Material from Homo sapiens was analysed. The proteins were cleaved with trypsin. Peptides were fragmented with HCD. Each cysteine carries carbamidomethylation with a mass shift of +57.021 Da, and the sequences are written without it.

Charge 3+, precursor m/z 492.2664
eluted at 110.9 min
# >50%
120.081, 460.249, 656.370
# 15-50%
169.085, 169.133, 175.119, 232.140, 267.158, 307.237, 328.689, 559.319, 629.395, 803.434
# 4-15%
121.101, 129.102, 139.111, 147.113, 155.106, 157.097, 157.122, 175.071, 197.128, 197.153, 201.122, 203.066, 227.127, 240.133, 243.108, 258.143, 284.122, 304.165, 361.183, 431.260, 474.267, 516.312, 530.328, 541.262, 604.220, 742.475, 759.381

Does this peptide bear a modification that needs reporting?
No, there is none to report.

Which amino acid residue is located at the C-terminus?
R, that is, arginine.

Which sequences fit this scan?
DSVGSLLFPVVEGR
Est. probability: 99%
Close rivals: nothing close

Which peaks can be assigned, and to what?
120.081: immonium F
129.102: VG-CO internal
157.097: VG internal
169.133: PV-CO internal
175.071: a2
175.119: y1
197.128: PV internal
201.122: SL internal
203.066: b2
232.140: y2
240.133: GSL-H2O internal
258.143: GSL internal
284.122: b3-H2O
328.689: y6++
361.183: y3
460.249: y4
541.262: b6-H2O
559.319: y5
656.370: y6
803.434: y7

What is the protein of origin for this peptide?
GPI ethanolamine phosphate transferase 2, catalytic subunit (PIGG, Q5H8A4), residues 329 to 342.